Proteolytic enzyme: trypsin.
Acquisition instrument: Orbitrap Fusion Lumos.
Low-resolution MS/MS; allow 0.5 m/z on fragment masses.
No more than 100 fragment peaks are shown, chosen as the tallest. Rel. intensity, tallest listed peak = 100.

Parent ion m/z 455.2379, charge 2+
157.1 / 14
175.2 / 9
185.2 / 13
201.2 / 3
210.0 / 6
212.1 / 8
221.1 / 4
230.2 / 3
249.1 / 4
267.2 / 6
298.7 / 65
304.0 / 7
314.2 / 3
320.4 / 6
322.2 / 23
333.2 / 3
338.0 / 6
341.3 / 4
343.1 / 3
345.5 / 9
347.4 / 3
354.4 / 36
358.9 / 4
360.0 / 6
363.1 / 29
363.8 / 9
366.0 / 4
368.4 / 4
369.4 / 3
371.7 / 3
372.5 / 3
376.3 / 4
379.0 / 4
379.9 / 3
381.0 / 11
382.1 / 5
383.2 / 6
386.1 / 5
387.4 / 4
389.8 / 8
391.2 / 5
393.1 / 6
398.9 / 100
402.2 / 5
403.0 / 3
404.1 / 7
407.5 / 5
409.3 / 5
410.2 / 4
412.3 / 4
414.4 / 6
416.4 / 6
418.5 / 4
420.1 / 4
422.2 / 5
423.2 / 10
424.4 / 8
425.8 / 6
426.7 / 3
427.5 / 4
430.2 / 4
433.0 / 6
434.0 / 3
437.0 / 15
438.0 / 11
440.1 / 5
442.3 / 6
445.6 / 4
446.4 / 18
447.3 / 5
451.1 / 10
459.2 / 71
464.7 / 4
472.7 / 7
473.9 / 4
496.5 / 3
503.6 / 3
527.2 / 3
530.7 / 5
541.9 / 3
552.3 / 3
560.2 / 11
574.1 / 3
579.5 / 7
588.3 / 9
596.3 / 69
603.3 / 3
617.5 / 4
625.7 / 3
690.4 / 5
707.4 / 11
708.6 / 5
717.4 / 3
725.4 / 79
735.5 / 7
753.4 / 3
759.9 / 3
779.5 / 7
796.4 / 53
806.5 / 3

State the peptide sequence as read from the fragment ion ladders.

With m/z 455.2379 and charge 2+, the precursor has a neutral mass of 908.461 Da.

Reading the y ions from the C-terminus, with water plus a proton (19.018) as the start:
y1 175.2: +156.2 = R
y2 322.2: +147.0 = F
y3 459.2: +137.0 = H
y4 596.3: +137.1 = H
y5 725.4: +129.1 = E
y6 796.4: +71.0 = A
Last y -> MH+ (whole peptide): 113.1 = L/I

Stepping through the b ions from the N-terminus, beginning from a proton (1.007):
b2 185.2: +184.2 = possibly A + L/I, or P + S
b3 314.2: +129.0 = E
b4 451.1: +136.9 = H
b5 588.3: +137.2 = H
Gap between the last b ion and the whole peptide (MH+, less water): 303.2 = possibly F + R, or M(+15.99) + R

The matched peptide reads LAEHHFR and has a calculated mass of 908.462 Da. The ladders do not distinguish L from I.

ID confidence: 99%
Peak assignments: 157.1 is y_1-18 or a_2; 175.2 is y_1; 185.2 is b_2; 298.7 is y_4^2+; 314.2 is b_3; 322.2 is y_2; 354.4 is y_5-18^2+; 363.1 is y_5^2+; 389.8 is y_6-18^2+; 398.9 is y_6^2+; 423.2 is a_4; 446.4 is parent-18^2+; 451.1 is b_4; 459.2 is y_3; 588.3 is b_5; 596.3 is y_4; 707.4 is y_5-18 or a_6; 725.4 is y_5; 796.4 is y_6